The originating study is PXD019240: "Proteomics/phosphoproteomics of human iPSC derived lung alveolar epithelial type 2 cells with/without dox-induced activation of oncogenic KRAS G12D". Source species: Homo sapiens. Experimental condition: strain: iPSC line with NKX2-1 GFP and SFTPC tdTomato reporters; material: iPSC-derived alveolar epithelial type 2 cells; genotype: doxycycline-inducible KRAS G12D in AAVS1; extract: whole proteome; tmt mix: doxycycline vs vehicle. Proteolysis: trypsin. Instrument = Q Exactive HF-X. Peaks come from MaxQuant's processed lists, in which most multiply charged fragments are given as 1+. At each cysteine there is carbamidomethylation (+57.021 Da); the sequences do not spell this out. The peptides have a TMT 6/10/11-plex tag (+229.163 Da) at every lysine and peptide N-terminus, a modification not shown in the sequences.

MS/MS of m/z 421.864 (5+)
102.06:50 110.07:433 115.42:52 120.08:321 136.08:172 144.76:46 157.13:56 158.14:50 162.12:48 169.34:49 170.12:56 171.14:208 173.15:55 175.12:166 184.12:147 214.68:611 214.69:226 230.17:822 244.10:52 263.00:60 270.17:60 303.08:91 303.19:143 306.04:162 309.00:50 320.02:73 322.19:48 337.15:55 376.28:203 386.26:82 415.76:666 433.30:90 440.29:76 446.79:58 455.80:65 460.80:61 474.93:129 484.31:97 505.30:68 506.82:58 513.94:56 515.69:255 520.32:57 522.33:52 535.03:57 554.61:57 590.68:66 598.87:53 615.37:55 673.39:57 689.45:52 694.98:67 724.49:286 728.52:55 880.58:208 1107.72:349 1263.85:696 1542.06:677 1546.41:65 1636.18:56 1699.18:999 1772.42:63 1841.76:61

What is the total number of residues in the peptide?
Peptide length = 10 residues.

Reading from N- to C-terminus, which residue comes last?
Lysine, i.e. K.

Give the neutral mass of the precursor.
Multiplying (m/z − 1.00728) by 5 gives a neutral mass of 2104.284 Da.

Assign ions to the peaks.
m/z 230.17: intact tag
m/z 110.07: immonium H
m/z 120.08: immonium F
m/z 724.49: b2
m/z 376.28: y1
m/z 184.12: b1^2
m/z 433.30: y2
m/z 455.80: b4^2
m/z 446.79: b4-H2O^2
m/z 520.32: b5^2
m/z 102.06: immonium E

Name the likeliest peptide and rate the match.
{"HKVSEFKEGK": "99%"}

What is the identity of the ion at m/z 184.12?
The peak at m/z 184.12 is the ion b1^2, which here means the first residue (H), charge 2+.

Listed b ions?
b1, b2, b4 and b5.

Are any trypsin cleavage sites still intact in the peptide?
Number missed: 2, directly after K2 and K7.

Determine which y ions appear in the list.
y1 and y2.